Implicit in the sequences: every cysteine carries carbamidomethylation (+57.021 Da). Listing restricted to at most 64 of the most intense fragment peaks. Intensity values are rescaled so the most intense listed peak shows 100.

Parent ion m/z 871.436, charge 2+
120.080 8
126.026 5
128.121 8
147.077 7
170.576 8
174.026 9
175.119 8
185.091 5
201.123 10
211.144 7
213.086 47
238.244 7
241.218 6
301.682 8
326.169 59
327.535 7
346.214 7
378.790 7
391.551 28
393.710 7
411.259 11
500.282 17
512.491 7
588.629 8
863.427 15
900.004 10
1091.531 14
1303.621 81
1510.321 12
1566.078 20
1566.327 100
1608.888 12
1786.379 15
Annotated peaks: imm. F 120.080; y1 175.119; b2 211.144; b3 326.169; y4 500.282; y7 863.427; y9 1091.531; y11 1303.621
Likeliest peptide: IPDLPDLDTFDVPER - very high, 99%
Mods: none | Formula: C78H120N18O27 | Intensity explained: 36% | Bond coverage: 7 of 14 | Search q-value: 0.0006

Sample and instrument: Material from Schistosoma mansoni was analysed. Recorded for this sample: material: esophageal fragment of adult worm; time: adult, 45 days after mouse infection. The proteins were cleaved with trypsin. Spectrometer: Q Exactive HF.